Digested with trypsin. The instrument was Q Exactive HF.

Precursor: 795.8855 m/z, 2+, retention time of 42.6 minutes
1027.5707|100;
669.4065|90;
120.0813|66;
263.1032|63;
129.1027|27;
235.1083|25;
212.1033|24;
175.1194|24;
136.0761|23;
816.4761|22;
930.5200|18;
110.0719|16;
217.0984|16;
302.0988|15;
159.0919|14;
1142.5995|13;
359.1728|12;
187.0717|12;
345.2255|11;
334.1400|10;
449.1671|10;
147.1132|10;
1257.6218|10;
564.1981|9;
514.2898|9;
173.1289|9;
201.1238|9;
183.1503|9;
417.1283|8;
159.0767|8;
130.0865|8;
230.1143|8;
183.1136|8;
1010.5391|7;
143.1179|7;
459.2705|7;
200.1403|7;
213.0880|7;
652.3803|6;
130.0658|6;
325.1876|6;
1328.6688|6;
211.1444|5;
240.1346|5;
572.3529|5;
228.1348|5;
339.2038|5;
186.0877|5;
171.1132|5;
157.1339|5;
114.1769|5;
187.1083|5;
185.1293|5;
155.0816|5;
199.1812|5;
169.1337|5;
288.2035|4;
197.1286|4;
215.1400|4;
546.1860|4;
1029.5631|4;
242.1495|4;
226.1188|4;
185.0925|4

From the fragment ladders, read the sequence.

Precursor record: m/z 795.8855 | charge 2+ | neutral mass 1589.756 Da.

y fragments, read from the C-terminus, starting with one water and one proton (19.018):
y1 175.1194: +156.1016 = R
y2 288.2035: +113.0841 = L/I
y3 345.2255: +57.0220 = G
y4 459.2705: +114.0450 = N
y5 572.3529: +113.0824 = L/I
y6 669.4065: +97.0536 = P
y7 816.4761: +147.0696 = F
y8 930.5200: +114.0439 = N
y9 1027.5707: +97.0507 = P
y10 1142.5995: +115.0288 = D
y11 1257.6218: +115.0223 = D
y12 1328.6688: +71.0470 = A
Last y ion to MH+: 262.09 = a gap (could be D + F, or M + M, in either order)

Take a proton (1.007) as the start and read the b series from the N-terminus:
b2 263.1032: +262.0959 = a gap (could be D + F, or M + M, in either order)
b3 334.1400: +71.0368 = A
b4 449.1671: +115.0271 = D
b5 564.1981: +115.0310 = D

Together the steps give [gap 262.0959]ADDPNFPLNGLR, with each open stretch written as its mass. L is written for L/I.

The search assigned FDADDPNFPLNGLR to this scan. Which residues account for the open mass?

- FD: calculated 262.095, observed 262.0959
Whole peptide: calculated 1589.747 Da, measured 1589.756.

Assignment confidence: high, 99%
Identified fragments:
120.0813: imm. F
143.1179: int GL-CO
159.0767: int DA-CO
171.1132: int GL
175.1194: y1
183.1503: int PL-CO
185.0925: int DP-CO
187.0717: int DA
200.1403: int LN-CO
211.1444: int PL
212.1033: int PN
213.0880: int DP
228.1348: int LN
235.1083: a2
263.1032: b2
288.2035: y2
302.0988: int DAD
325.1876: int PLN
334.1400: b3
345.2255: y3
359.1728: int PNF
417.1283: int DADD
449.1671: b4
459.2705: y4
514.2898: y9 2+
546.1860: b5-H2O
564.1981: b5
572.3529: y5
652.3803: y6-NH3
669.4065: y6
816.4761: y7
930.5200: y8
1010.5391: y9-NH3
1027.5707: y9
1142.5995: y10
1257.6218: y11
1328.6688: y12